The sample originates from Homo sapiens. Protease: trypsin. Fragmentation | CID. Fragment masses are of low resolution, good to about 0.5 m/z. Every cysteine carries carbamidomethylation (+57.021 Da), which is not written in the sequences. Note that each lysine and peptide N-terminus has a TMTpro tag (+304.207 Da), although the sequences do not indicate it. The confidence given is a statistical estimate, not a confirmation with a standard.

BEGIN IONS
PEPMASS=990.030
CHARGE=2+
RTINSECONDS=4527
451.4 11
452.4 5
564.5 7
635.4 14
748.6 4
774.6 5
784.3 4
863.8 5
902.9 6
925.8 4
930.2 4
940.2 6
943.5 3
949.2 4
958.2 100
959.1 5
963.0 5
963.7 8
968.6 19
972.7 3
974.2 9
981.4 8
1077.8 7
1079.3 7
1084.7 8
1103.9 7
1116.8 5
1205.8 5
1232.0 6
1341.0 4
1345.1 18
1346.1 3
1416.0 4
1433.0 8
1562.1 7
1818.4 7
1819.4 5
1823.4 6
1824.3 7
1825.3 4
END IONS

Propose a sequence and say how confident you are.
LENLQNSQLPESFR
Confidence in the match: firm, 99%
Other candidates: none found

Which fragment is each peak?
m/z 1345.1: b9
m/z 635.4: y5
m/z 963.7: y8
m/z 1433.0: y12
m/z 981.4: parent-18^2
m/z 1077.8: y9
m/z 1103.9: b7
m/z 1562.1: y13
m/z 1232.0: b8
m/z 902.9: b5
m/z 1205.8: y10
m/z 1416.0: y12-17
m/z 748.6: y6
m/z 1346.1: b9 M+1

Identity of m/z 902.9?
The peak at m/z 902.9 is b5: the first 5 residues (LENLQ), charge 1+.

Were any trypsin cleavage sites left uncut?
No, none.

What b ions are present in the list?
b5, b7, b8 and b9.